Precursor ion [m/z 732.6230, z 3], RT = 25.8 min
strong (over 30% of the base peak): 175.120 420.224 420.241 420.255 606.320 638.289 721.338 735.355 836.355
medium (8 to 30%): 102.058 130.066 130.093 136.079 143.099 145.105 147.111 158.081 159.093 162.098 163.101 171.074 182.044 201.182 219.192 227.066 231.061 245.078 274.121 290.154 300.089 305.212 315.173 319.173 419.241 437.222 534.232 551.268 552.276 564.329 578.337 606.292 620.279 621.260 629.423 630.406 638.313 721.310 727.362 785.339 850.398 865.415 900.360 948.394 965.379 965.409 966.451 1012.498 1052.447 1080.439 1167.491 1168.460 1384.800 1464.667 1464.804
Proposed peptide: [iTRAQ8plex]-DWEDDSDEDM[Oxidation]SNFDR
Probability: 0.99
Chemical formula: C82[13C]7H126N23[15N]O39S | Calculated monoisotopic mass: 2194.8540 Da | Matched intensity: 41% | Cleavages seen: 13 of 14 | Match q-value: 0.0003 | Protein: Prostaglandin E synthase 3 (PTGES3, A0ABI7X6Q5) | Protein positions: 112-126 | Measured neutral mass: 2194.847 Da | Order not shown by the fragments: F13-D14
Identified fragments:
ion	m/z
b1	420.24
y1	175.12
b2	606.32
y7-CH4SO	836.36
y5	638.29
b3	735.36
b5	965.41
b4	850.40
imm W	159.09
y3	437.22
a2	578.34
b7	1167.49
whole tag	305.21
y7	900.36
y6	785.34
y4	551.27
b6	1052.45
y4-NH3	534.23
y5-NH3	621.26
y5-H2O	620.28

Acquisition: The sample analysed here came from Felis catus. Experimental condition: time: 7 days post-infection. Cleavage enzyme: trypsin. The mass spectrometer used for acquisition was TripleTOF 5600.